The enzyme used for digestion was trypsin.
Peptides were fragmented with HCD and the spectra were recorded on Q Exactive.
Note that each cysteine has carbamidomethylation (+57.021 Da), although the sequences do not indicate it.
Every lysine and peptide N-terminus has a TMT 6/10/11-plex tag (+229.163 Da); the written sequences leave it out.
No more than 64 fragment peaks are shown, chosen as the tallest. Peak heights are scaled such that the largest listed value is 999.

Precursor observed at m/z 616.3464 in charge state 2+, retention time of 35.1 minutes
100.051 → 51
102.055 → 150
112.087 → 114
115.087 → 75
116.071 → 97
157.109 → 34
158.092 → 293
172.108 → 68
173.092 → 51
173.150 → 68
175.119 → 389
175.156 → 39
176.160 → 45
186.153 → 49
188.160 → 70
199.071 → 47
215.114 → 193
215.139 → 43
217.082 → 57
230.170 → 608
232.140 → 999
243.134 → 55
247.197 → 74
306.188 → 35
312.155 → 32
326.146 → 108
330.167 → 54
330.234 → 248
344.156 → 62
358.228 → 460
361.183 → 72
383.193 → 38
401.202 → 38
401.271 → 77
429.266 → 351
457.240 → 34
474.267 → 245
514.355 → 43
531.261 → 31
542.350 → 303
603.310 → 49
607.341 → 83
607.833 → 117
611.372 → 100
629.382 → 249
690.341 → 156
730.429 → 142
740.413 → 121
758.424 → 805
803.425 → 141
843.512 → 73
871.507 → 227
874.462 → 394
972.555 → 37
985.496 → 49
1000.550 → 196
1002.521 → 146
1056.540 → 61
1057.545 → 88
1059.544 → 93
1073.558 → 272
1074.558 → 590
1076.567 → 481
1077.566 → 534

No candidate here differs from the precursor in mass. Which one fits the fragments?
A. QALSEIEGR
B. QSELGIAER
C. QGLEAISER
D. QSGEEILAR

Candidate A, QALSEIEGR. Matched b and y ions by option: 15 for A, 3 for B, 3 for C and 3 for D.

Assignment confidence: 99%
Peak annotations: y2 at 232.140 | b5 at 758.424 | intact tag at 230.170 | b1 at 358.228 | y8 at 874.462 | y1 at 175.119 | b2 at 429.266 | b3 at 542.350 | y1-NH3 at 158.092 | b4 at 629.382 | a1 at 330.234 | y4 at 474.267 | b6 at 871.507 | b7 at 1000.550 | y2-NH3 at 215.114 | y6 at 690.341 | immonium E at 102.055 | a5 at 730.429 | y7 at 803.425 | b5-H2O at 740.413 | precursor-NH3 2+ at 607.833 | immonium R-NH3 at 112.087 | b4-H2O at 611.372 | precursor-H2O 2+ at 607.341 | a2 at 401.271 | a6 at 843.512 | y3 at 361.183 | y3-NH3 at 344.156 | internal SE at 217.082 | internal EI at 243.134 | internal LSE at 330.167 | y5 at 603.310 | internal SE-H2O at 199.071 | a3 at 514.355 | internal EI-CO at 215.139 | internal ALSE at 401.202 | a7 at 972.555 | y4-NH3 at 457.240 | y1-H2O at 157.109 | internal LSE-H2O at 312.155